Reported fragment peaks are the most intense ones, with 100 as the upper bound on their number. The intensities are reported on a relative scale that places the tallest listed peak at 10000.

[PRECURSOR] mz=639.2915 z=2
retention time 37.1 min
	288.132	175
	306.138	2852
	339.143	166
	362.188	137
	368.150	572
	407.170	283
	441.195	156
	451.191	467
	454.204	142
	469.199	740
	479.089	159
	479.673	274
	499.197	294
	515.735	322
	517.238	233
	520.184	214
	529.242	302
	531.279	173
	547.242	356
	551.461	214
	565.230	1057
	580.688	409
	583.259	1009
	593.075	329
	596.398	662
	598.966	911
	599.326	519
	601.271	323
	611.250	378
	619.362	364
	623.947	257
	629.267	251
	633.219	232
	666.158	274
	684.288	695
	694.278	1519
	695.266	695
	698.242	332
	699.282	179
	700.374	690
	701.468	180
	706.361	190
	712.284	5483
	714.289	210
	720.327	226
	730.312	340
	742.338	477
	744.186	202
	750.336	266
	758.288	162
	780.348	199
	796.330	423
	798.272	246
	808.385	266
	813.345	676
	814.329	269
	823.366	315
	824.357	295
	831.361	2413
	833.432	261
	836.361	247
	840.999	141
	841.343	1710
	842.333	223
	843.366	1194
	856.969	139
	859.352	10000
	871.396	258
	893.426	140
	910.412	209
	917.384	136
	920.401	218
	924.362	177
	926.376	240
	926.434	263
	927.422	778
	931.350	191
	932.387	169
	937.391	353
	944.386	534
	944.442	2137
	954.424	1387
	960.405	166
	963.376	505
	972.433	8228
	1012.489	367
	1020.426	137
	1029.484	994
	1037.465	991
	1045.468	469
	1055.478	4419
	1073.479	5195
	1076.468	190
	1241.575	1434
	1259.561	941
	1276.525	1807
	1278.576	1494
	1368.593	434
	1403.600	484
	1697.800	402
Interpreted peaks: b(7) 859.352 | b(8) 972.433 | b(6) 712.284 | b(9) 1073.479 | b(9)-H2O 1055.478 | y(2) 306.138 | a(7) 831.361 | a(8) 944.442 | b(7)-H2O 841.343 | b(6)-H2O 694.278 | b(8)-H2O 954.424 | b(5)-H2O 565.230 | y(8)-H2O 1029.484 | b(4) 469.199 | a(6) 684.288 | b(6)-NH3 695.266 | b(3) 368.150 | b(4)-H2O 451.191 | y(8)-NH3++ 515.735 | b(7)-NH3 842.333 | y(7) 910.412 | y(2)-H2O 288.132 | THTN internal 454.204
ID: ETHTNEFITW (very strong, 99%)
Monoisotopic mass: 1276.5724 Da
Mass error: -3.1 ppm
Share of listed intensity explained: 63%
Bond coverage: 6 of 9
Organism: Homo sapiens
Order taken from the database: E1-H3, N5-E6

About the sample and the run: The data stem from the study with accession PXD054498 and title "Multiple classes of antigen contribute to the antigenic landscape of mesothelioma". Sample: Homo sapiens. Sample conditions: material: pleural effusion cells; clinical group: epithelioid malignant pleural mesothelioma; extract: HLA class I peptides (W6/32 immunoprecipitation). The analysis was done without digesting the sample with a protease. Data acquired on Bruker Daltonics timsTOF series.